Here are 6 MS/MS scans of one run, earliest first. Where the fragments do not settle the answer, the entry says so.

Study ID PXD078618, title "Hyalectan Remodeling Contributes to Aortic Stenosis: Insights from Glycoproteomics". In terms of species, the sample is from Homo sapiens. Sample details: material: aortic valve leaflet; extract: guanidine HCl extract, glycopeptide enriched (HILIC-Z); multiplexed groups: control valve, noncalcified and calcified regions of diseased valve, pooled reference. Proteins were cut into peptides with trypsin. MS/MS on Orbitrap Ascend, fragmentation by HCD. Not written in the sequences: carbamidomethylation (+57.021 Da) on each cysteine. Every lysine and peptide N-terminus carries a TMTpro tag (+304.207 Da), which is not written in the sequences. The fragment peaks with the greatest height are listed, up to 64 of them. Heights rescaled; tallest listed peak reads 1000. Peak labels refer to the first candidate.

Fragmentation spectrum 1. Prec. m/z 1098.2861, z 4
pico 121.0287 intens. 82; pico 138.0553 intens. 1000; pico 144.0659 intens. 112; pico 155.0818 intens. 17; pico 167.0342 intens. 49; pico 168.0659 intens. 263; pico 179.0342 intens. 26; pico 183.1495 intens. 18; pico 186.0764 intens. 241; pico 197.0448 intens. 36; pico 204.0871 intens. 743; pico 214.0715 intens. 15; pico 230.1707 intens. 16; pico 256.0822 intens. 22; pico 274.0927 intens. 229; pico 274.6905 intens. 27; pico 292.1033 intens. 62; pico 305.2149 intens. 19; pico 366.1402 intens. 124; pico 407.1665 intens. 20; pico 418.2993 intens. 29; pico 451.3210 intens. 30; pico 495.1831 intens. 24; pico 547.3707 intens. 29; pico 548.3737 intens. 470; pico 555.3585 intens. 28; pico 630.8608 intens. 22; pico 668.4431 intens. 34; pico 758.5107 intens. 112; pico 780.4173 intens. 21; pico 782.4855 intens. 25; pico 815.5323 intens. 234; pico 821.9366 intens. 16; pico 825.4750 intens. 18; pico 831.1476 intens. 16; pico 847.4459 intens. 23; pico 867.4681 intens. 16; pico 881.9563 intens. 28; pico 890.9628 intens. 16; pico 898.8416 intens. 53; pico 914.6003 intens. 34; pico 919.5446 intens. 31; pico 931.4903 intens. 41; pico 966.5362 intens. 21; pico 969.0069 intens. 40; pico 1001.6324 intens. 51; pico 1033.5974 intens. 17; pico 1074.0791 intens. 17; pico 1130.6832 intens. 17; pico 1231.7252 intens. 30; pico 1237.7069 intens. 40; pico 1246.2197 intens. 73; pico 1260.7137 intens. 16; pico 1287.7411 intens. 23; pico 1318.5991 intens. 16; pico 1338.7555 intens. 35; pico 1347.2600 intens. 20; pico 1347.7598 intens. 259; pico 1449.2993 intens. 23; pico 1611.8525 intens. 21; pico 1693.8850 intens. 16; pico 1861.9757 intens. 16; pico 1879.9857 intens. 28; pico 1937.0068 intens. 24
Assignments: 451.3210 y1; 548.3737 y2; 274.6905 y2++; 758.5107 y4; 815.5323 y5; 914.6003 y6; 1001.6324 y7; 1130.6832 y8; 1231.7252 y9; 418.2993 b1; 555.3585 b2; 668.4431 b3; 782.4855 b4; 919.5446 b5; 1033.5974 b6; 1260.7137 b8; 630.8608 b8++; 867.4681 b13++; 780.4173 b11-H2O++; 138.0553 HexNAc fragment; 144.0659 HexNAc fragment; 168.0659 HexNAc-2H2O; 186.0764 HexNAc-H2O; 204.0871 HexNAc; 274.0927 NeuAc-H2O; 292.1033 NeuAc; 366.1402 HexHexNAc; 831.1476 Y0+++; 898.8416 Y1+++; 966.5362 Y2+++; 1246.2197 Y0++; 1347.7598 Y1++; 1449.2993 Y2++; 155.0818 int(GP); 305.2149 cleaved tag
Ranked matches:
1) LHINHNN[Glycan:HexNAc4Hex4Fuc1NeuAc1]LTESVGPLPK selected as M+1 (prob. 90%)
Explained intensity: 85%
Bond coverage: 14 of 16

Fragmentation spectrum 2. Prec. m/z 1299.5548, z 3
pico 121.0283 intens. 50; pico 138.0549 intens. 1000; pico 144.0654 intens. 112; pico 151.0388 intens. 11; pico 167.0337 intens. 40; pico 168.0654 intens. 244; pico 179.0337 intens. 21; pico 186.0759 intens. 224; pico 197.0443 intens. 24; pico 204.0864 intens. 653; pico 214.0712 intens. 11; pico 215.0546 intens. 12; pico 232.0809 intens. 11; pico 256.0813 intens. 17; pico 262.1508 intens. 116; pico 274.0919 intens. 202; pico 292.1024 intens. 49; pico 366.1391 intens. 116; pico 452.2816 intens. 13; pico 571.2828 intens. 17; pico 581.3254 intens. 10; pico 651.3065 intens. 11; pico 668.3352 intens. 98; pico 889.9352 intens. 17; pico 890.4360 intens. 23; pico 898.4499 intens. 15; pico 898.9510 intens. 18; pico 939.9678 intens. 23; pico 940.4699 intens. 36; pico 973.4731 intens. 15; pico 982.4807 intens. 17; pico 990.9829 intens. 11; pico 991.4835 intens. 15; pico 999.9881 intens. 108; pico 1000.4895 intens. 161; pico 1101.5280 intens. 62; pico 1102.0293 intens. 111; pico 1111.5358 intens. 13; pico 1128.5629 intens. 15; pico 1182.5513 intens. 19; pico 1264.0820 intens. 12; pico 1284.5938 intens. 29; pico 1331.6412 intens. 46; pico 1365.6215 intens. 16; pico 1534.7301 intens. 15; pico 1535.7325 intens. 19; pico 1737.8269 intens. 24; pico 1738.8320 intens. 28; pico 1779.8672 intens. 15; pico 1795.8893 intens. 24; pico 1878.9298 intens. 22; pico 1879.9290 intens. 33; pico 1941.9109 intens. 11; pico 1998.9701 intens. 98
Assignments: 262.1508 y2; 571.2828 y5; 668.3352 y6; 973.4731 y9; 1101.5280 y10; 452.2816 b1; 581.3254 b2; 1128.5629 b7; 651.3065 y6-NH3; 1111.5358 b7-NH3; 138.0549 HexNAc fragment; 144.0654 HexNAc fragment; 168.0654 HexNAc-2H2O; 186.0759 HexNAc-H2O; 204.0864 HexNAc; 274.0919 NeuAc-H2O; 292.1024 NeuAc; 366.1391 HexHexNAc; 898.4499 Y0++; 999.9881 Y1++; 1182.5513 Y3++; 1795.8893 Y0; 1998.9701 Y1; 898.9510 Y0++ isotope; 1000.4895 Y1++ isotope
Ranked matches:
1) FENQTGFPPPDSR plus an N-glycan near 2101 Da; its composition is open (prob. 90%)

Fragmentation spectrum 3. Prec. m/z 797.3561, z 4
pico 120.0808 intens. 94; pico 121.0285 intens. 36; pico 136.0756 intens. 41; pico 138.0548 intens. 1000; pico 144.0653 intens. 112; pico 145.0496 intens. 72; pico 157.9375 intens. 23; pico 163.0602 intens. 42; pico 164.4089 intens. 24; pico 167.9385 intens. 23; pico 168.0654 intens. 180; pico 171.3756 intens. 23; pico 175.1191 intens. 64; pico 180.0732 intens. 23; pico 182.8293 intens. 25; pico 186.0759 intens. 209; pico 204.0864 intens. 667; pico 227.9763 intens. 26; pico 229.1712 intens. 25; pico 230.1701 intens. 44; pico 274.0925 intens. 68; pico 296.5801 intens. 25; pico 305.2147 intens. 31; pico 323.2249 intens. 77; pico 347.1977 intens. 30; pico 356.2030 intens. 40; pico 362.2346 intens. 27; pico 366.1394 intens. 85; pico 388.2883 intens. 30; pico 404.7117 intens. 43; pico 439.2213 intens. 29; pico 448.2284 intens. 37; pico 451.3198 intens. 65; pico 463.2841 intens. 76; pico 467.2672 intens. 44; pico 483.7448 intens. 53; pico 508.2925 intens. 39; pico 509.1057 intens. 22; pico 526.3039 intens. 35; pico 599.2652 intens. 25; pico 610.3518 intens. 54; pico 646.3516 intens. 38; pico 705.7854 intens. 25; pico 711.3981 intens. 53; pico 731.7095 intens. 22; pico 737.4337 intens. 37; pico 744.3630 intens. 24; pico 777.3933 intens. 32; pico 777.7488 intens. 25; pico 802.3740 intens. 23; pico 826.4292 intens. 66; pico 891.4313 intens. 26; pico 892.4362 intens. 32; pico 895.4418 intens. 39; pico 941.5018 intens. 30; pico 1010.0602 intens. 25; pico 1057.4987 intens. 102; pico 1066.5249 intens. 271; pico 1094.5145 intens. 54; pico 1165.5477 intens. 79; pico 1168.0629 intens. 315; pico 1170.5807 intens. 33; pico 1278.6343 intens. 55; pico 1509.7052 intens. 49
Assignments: 175.1191 y1; 646.3516 y5; 777.3933 y6; 891.4313 y7; 362.2346 b1; 463.2841 b2; 610.3518 b3; 711.3981 b4; 826.4292 b5; 1057.4987 b7; 1170.5807 b8; 138.0548 HexNAc fragment; 144.0653 HexNAc fragment; 168.0654 HexNAc-2H2O; 186.0759 HexNAc-H2O; 204.0864 HexNAc; 366.1394 HexHexNAc; 1066.5249 Y0++; 1168.0629 Y1++; 120.0808 imm. F; 305.2147 cleaved tag
Ranked matches:
1) GTFTDCALAN[Glycan:HexNAc2Hex4]MTEQIR (prob. 90%)
Explained intensity: 69%
Bond coverage: 11 of 15

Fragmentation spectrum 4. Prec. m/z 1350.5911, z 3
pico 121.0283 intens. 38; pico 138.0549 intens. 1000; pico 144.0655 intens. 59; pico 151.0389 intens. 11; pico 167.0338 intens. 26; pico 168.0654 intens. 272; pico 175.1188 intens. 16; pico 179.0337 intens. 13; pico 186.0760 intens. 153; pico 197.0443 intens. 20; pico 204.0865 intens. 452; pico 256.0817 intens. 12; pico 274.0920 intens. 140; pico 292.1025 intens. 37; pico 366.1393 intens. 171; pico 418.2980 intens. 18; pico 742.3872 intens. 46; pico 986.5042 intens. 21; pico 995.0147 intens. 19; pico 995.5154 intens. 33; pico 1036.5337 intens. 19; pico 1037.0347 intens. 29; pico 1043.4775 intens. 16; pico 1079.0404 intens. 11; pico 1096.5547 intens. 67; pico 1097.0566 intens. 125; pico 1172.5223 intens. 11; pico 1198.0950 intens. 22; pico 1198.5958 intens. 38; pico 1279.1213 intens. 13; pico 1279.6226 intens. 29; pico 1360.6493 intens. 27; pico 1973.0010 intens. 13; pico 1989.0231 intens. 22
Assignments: none made
Ranked matches: not identified

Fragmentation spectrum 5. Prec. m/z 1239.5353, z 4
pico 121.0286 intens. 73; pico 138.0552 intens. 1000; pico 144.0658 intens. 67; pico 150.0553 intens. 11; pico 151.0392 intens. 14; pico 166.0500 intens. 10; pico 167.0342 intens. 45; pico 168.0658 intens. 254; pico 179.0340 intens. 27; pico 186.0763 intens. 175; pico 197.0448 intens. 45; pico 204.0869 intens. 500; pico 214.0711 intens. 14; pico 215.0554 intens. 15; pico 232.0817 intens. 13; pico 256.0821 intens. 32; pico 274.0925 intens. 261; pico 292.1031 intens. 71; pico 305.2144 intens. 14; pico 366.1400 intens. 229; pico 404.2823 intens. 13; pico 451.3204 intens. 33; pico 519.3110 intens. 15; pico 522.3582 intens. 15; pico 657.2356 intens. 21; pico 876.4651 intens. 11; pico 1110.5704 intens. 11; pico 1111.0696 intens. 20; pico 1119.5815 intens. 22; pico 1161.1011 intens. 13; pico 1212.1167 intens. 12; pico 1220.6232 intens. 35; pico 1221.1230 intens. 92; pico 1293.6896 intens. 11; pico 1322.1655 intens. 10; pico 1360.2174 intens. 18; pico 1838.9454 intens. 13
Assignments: 451.3204 y1; 522.3582 y2; 404.2823 b1; 519.3110 b2; 876.4651 b5; 138.0552 HexNAc fragment; 144.0658 HexNAc fragment; 168.0658 HexNAc-2H2O; 186.0763 HexNAc-H2O; 204.0869 HexNAc; 366.1400 HexHexNAc; 1220.6232 Y1++; 1322.1655 Y2++; 305.2144 cleaved tag; 1221.1230 Y1++ isotope
Ranked matches:
1) VDLEDFENNTAYAK with an N-glycan of about 2718 Da, composition not settled (prob. 90%)

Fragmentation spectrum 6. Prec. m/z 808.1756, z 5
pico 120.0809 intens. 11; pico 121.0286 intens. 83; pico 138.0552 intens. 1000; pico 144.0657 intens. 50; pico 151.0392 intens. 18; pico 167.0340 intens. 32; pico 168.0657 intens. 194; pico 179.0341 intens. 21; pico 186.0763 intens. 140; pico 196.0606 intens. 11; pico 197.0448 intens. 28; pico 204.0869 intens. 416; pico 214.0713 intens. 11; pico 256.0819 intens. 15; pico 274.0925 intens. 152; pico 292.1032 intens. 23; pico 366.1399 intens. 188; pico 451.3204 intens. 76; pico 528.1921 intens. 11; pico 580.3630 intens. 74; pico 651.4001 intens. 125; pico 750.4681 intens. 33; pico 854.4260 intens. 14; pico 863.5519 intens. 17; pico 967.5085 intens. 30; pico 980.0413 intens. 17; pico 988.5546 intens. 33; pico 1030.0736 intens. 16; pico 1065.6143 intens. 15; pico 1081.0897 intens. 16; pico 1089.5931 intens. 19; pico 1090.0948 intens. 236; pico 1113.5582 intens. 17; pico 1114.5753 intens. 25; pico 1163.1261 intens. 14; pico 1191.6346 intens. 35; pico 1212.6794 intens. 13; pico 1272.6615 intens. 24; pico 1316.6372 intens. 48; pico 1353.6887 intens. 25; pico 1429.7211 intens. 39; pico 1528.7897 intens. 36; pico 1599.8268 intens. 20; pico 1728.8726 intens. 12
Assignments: 451.3204 y1; 580.3630 y2; 651.4001 y3; 750.4681 y4; 863.5519 y5; 1065.6143 y7; 1212.6794 y8; 1113.5582 b7; 138.0552 HexNAc fragment; 144.0657 HexNAc fragment; 168.0657 HexNAc-2H2O; 186.0763 HexNAc-H2O; 204.0869 HexNAc; 274.0925 NeuAc-H2O; 292.1032 NeuAc; 366.1399 HexHexNAc; 528.1921 Hex2HexNAc; 988.5546 Y0++; 1090.0948 Y1++; 1163.1261 Y1+Fuc++; 1191.6346 Y2++; 1272.6615 Y3++; 1353.6887 Y4++; 120.0809 imm. F
Ranked matches:
1) N[Glycan:HexNAc4Hex5Fuc1NeuAc1]MTLFSDLVAEK selected as M+1 (prob. 90%)
Explained intensity: 85%
Bond coverage: 7 of 11